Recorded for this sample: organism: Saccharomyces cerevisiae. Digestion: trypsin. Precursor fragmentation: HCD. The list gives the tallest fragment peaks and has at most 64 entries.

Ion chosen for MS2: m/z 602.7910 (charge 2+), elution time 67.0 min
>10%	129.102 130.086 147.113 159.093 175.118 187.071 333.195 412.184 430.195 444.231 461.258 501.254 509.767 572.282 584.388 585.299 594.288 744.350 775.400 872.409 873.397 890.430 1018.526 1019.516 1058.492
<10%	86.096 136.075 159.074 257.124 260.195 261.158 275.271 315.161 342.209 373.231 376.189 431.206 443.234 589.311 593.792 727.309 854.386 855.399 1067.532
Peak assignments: 147.113 (y1), 333.195 (y2), 461.258 (y3), 589.311 (y4), 775.400 (y5), 890.430 (y6), 1018.526 (y7), 509.767 (y7++), 187.071 (b2), 315.161 (b3), 430.195 (b4), 744.350 (b6), 1058.492 (b8), 129.102 (y1-H2O), 130.086 (y1-NH3), 444.231 (y3-NH3), 572.282 (y4-NH3), 872.409 (y6-H2O), 873.397 (y6-NH3), 501.254 (y7-NH3++), 412.184 (b4-H2O), 727.309 (b6-NH3), 854.386 (b7-H2O), 159.074 (a2), 593.792 (parent-H2O++), 594.288 (parent-NH3++), 257.124 (internal QQ), 159.093 (imm. W)
Candidate: GEKDWQQWK, high, 99%
Mods: none
Molecular formula: C55H77N15O16